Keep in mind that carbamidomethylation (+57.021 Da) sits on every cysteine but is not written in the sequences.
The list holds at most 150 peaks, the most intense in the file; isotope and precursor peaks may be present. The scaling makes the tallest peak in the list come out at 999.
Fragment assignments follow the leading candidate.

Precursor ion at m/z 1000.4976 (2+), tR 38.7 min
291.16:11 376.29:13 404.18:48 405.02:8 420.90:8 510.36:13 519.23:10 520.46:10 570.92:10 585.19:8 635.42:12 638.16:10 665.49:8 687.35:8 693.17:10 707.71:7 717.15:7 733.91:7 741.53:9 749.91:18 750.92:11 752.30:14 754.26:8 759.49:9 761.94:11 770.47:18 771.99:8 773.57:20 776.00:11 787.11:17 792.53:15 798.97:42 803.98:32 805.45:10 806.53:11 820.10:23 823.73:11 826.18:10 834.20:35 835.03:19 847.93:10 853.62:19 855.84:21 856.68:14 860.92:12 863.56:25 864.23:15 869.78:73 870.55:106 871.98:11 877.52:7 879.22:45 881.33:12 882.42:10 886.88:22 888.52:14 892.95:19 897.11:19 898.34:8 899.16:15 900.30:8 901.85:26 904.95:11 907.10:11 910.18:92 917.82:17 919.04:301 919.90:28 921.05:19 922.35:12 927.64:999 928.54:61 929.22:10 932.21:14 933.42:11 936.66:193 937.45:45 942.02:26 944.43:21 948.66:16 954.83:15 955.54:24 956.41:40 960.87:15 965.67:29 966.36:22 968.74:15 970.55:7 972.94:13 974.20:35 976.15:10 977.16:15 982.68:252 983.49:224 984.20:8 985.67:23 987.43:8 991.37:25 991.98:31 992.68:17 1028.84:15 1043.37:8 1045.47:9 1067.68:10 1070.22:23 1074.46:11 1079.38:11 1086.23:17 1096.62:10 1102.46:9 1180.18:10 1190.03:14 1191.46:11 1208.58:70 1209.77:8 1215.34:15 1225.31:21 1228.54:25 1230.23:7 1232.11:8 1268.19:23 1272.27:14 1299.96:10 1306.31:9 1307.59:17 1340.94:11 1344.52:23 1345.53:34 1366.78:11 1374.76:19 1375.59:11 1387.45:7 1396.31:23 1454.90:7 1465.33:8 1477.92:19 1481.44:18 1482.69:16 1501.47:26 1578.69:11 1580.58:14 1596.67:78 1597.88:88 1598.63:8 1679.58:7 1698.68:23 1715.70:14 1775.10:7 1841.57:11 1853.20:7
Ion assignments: y4 = 404.18; y10 = 1208.58; y16(2+) = 936.66; b8 = 955.54; b11 +FQN = 1344.52; b13 +HD = 1596.67; b13(2+) = 798.97; y15-17 = 1698.68; b16(2+) or y16-18(2+) = 927.64; precursor-18(2+) = 991.37; y4 13C = 405.02; y10 13C = 1209.77
Candidates:
1) KRGFGFVYFQNHDAADK: 99%
Formula: C92H130N26O25
Calculated mass: 1998.9700 Da
Protein match: Heterogeneous nuclear ribonucleoprotein A0 (HNRNPA0, Q13151)
Species: Homo sapiens
Neutral mass: 1998.981 Da

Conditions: Biological source: Homo sapiens. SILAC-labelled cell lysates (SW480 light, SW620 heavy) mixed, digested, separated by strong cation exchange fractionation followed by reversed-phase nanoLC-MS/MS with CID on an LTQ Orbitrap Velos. Conditions of this sample: material: cultured cells; health: colorectal cancer; mixed cell lines: SW480 (non-metastatic) and SW620 (metastatic). The proteins underwent trypsin digestion. Instrument of acquisition: LTQ Orbitrap Velos. MS2 resolution: low (0.5 m/z tolerance).